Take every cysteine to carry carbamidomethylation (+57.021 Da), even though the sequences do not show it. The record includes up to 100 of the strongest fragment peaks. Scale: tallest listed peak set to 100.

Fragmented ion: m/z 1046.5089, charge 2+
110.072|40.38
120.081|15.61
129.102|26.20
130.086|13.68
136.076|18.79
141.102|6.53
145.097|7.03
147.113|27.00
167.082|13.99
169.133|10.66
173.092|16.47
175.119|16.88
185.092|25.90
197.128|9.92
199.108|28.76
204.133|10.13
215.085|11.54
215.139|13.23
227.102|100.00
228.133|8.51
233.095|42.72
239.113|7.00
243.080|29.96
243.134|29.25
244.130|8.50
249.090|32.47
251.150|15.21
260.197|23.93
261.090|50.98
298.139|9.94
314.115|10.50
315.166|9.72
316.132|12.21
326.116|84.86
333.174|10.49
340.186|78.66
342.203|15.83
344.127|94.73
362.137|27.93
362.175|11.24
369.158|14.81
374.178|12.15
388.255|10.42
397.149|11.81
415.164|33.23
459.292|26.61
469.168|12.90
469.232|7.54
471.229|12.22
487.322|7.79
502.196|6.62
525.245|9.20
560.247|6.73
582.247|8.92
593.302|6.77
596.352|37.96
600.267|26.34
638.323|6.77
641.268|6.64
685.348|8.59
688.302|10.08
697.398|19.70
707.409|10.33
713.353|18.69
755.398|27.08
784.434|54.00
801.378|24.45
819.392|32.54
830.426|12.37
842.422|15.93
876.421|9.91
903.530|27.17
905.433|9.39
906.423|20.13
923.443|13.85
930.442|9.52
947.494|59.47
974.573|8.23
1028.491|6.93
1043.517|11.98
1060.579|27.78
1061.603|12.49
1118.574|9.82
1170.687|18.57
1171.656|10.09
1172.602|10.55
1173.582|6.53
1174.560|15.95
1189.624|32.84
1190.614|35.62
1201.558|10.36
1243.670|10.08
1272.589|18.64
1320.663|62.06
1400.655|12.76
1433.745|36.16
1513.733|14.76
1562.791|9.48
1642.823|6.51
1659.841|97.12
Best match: EMTAPELMELYSTHAQLK
Estimated probability: 99%
Formula: C91H146N22O30S2; Calculated mass: 2091.0017 Da; Precursor error: +0.8 ppm; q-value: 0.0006; Stretches of unproven order: E1-M2
Assignments:
mz,ion
110.072,imm. H
129.102,y1-H2O
130.086,y1-NH3
136.076,imm. Y
145.097,int. TA-CO
147.113,y1
173.092,int. TA
199.108,int. PE-CO
215.139,int. EL-CO
227.102,int. PE
233.095,a2
239.113,int. TH
243.080,b2-H2O
243.134,int. EL
260.197,y2
261.090,b2
298.139,int. APE
340.186,int. PEL
344.127,b3-H2O
362.137,b3
388.255,y3
415.164,b4-H2O
459.292,y4
471.229,int. PELM
596.352,y5
600.267,int. PELME
697.398,y6
713.353,int. PELMEL
784.434,y7
830.426,y14++
947.494,y8
1060.579,y9
1172.602,y10-NH3
1189.624,y10
1320.663,y11
1433.745,y12
1562.791,y13
1642.823,y14-NH3
1659.841,y14

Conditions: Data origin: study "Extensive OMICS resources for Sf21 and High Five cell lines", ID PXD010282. Species listed for the study: Spodoptera frugiperda and Trichoplusia ni. The sample: strain: Sf21; material: cells; extract: tryptic peptides, high pH reversed-phase prefractionated; method: MaxQuant Andromeda peak list, HCD FTMS. Peptides were generated by digestion with trypsin. These are deconvoluted peaks, so an ion of higher charge, the precursor included, can appear at its 1+ m/z.